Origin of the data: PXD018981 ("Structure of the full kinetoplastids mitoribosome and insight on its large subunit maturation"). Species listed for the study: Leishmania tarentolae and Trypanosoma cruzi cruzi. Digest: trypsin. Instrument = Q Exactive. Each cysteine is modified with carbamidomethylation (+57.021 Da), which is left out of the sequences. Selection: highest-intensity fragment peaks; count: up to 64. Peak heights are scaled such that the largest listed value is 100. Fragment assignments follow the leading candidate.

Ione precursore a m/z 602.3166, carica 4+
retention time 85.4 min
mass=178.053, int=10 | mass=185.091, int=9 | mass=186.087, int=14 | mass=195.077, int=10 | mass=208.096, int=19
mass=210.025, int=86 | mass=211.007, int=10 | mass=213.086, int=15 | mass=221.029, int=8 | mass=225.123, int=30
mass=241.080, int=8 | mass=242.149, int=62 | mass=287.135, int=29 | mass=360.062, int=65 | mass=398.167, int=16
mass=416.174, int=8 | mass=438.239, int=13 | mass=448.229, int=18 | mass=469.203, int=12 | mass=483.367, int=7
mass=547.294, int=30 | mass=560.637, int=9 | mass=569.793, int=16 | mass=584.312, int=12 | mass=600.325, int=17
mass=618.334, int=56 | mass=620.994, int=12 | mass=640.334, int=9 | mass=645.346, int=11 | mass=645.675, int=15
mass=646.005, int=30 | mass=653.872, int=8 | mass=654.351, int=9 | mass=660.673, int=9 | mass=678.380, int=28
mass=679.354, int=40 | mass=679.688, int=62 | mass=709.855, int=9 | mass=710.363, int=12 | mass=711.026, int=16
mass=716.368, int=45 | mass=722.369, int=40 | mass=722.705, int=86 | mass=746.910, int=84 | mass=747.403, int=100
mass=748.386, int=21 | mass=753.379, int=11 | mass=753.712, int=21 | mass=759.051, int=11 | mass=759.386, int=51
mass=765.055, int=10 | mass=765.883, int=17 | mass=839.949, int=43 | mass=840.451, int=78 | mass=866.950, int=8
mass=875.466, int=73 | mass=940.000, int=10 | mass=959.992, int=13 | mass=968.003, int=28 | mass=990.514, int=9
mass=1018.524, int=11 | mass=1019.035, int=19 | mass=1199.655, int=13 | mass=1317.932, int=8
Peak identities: 225.123 b2-17, 242.149 b2, 287.135 int(TGQ), 416.174 int(QETG), 438.239 y7^2+, 448.229 y3, 547.294 y4, 600.325 y10^2+, 618.334 y5, 645.675 y16^3+, 646.005 y16^3+ isotope, 678.380 y11^2+, 679.354 y17^3+, 679.688 y17^3+ isotope, 722.369 y18^3+, 722.705 y18^3+ isotope, 746.910 y12^2+, 765.055 y19^3+, 839.949 y13^2+, 840.451 y13^2+ isotope, 866.950 y14-17^2+, 875.466 y7, 968.003 y16^2+, 1018.524 y17^2+, 1019.035 y17^2+ isotope, 1199.655 y10
ID: LQETGQAWHRPINKEAVSRW - confident, 99%
Formula: C107H164N34O30
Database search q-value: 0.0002